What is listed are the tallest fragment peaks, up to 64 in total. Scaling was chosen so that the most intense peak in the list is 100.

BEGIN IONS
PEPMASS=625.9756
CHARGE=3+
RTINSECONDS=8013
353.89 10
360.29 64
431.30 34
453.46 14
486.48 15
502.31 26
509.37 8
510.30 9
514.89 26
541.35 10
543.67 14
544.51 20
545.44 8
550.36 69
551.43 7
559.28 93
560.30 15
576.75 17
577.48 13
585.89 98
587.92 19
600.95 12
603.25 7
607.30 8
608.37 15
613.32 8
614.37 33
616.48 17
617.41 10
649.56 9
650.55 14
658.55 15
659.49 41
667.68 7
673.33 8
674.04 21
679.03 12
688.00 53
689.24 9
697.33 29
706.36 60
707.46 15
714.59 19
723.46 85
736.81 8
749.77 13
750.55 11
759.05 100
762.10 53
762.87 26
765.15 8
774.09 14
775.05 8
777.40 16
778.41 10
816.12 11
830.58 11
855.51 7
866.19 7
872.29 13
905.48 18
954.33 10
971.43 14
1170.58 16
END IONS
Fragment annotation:
759.05,b15^2
585.89,b11^2
559.28,y6
723.46,b14^2
550.36,b10^2
360.29,y3
706.36,y7
688.00,b13^2
659.49,b12^2
431.30,y4
514.89,b9^2
502.31,y5
714.59,b14-18^2
905.48,y10
576.75,b11-18^2
777.40,y8
1170.58,b11
560.30,y6 13C
707.46,y7 13C
650.55,b12-18^2
971.43,b8
453.46,y10^2
679.03,b13-18^2
541.35,y6-18 or b10-18^2
353.89,y7^2
778.41,y8 13C
603.25,a5
855.51,b7-17
Best match: ENC(cam)LNQLVGAAFGAAGQR (99%)
PTMs: carbamidomethylation on C3 | Elemental formula: C78H126N26O26S | Monoisotopic mass: 1874.9057 Da | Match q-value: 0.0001

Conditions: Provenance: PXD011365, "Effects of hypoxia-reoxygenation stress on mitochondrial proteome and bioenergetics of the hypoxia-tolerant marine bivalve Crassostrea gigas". organism=Magallana gigas. Conditions of this sample: material: gill mitochondria; extract: phosphoprotein-enriched mitochondrial proteins. The protease here was trypsin. Fragmentation type: CID. Expect fragment mass errors of up to 0.5 m/z.